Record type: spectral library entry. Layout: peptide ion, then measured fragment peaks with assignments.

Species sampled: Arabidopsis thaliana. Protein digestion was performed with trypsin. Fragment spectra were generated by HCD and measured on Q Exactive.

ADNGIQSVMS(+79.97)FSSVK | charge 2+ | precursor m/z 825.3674
(226.248, 0.73)
(285.156, 0.19) <internal NGI>
(301.115, 0.13) <b3>
(315.094, 0.19)
(333.213, 0.20) <y3>
(340.125, 0.16) <b4-H2O>
(355.160, 0.13)
(358.136, 0.70) <b4>
(383.155, 0.13)
(420.245, 0.26) <y4>
(426.198, 0.35)
(443.225, 0.44) <a5>
(454.193, 0.27) <b5-NH3>
(471.221, 0.39) <b5>
(484.221, 0.13)
(567.313, 0.15) <y5>
(599.278, 0.19) <b6>
(636.335, 0.17) <y6-H3PO4>
(683.355, 0.51)
(709.371, 0.51)
(727.380, 0.74)
(734.313, 0.23) <y6>
(745.395, 0.14)
(767.375, 0.95) <b8-H2O>
(776.378, 0.42) <prec-H3PO4 2+>
(785.377, 0.13) <b8>
(807.350, 0.29)
(816.855, 0.25) <prec-NH3 2+>
(865.354, 0.29) <y7>
(866.445, 0.28) <y8-H3PO4>
(953.475, 0.67) <y9-H3PO4>
(964.423, 0.21) <y8>
(1051.452, 0.68) <y9>
(1063.526, 0.18)
(1064.511, 0.63)
(1081.536, 0.51) <y10-H3PO4>
(1161.496, 0.27) <y10-H2O>
(1162.486, 1.00) <y10-NH3>
(1179.511, 0.14) <y10>
(1251.639, 0.13) <y12-H3PO4>
Confidence in the match: near certain, 99%

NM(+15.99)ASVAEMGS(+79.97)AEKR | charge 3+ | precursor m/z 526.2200
(170.093, 0.23)
(175.119, 0.12) <y1>
(181.061, 0.52)
(193.061, 0.28)
(198.088, 0.15) <b2-CH4SO>
(201.087, 0.14) <internal AE>
(226.238, 0.28)
(226.253, 1.00)
(245.059, 0.14) <b2-NH3>
(258.145, 0.17) <internal EK>
(262.086, 0.53) <b2>
(303.214, 0.14) <y2>
(315.172, 0.19) <y6-H3PO4 2+>
(333.123, 0.12) <b3>
(380.692, 0.21) <y7-H3PO4 2+>
(430.183, 0.15)
(436.209, 0.13)
(460.880, 0.16)
(461.215, 0.17)
(466.555, 0.16)
(472.230, 0.14)
(480.732, 0.35) <y9-H3PO4 2+>
(482.212, 0.22)
(493.537, 0.12)
(493.899, 0.13)
(499.212, 0.12)
(499.882, 0.11)
(501.002, 0.12)
(505.221, 0.14)
(514.871, 0.24)
(529.720, 0.21) <y9 2+>
(530.266, 0.14) <y10-H3PO4 2+>
(530.767, 0.15) <y10-H3PO4 2+ isotope>
(573.782, 0.43) <y11-H3PO4 2+>
(609.300, 0.54) <y12-H3PO4 2+>
(622.773, 0.41) <y11 2+>
(629.337, 0.46) <y6-H3PO4>
(658.291, 0.39) <y12 2+>
(760.378, 0.26) <y7-H3PO4>
(960.460, 0.17) <y9-H3PO4>
Confidence in the match: near certain, 99%